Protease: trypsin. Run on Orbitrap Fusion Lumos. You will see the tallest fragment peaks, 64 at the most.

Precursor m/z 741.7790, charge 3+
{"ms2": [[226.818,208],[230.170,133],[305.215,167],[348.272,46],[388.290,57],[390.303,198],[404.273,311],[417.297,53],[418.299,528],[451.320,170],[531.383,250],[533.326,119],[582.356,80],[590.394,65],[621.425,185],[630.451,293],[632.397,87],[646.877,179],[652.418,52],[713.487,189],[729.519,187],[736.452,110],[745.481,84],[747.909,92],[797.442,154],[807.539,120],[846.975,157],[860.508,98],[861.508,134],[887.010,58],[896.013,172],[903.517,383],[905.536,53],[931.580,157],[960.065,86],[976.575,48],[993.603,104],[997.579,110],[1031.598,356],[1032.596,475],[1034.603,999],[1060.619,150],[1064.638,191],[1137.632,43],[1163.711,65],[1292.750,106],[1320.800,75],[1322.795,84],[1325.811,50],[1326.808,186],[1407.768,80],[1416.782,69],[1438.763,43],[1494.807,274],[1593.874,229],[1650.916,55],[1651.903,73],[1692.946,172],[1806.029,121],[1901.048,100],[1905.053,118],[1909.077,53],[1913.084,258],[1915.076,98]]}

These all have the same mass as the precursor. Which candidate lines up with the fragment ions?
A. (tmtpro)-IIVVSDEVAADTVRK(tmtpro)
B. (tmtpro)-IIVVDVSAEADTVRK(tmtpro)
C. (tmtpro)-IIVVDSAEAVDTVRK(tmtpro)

A ((tmtpro)-IIVVSDEVAADTVRK(tmtpro)).

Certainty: firm
Ions assigned:
  451.320 y1 +K(tmtpro)
  807.539 y4 +TVR
  404.273 y4++
  993.603 y6 +AD
  1064.638 y7 +A
  1163.711 y8 +V
  582.356 y8++
  1292.750 y9 +E
  646.877 y9++
  1407.768 y10 +D
  1494.807 y11 +S
  747.909 y11++
  1593.874 y12 +V
  797.442 y12++
  1692.946 y13 +V
  846.975 y13++
  1806.029 y14 +I
  903.517 y14++
  418.299 b1 +(tmtpro)-I
  531.383 b2 +I
  630.451 b3 +V
  729.519 b4 +V
  931.580 b6 +SD
  1060.619 b7 +E
  1416.782 b11
  887.010 b14++ +TVR
  590.394 y2-NH3
  905.536 y5-NH3
  976.575 y6-NH3
  390.303 a1
  305.215 intact tag
Likely interfering peptide: (tmtpro)-LDVLDGLK(tmtpro), 2+, precursor 740.97. Ions: b2 533.326, y3 621.425, b3 632.397, y4 736.452, b4 745.481, b5 860.508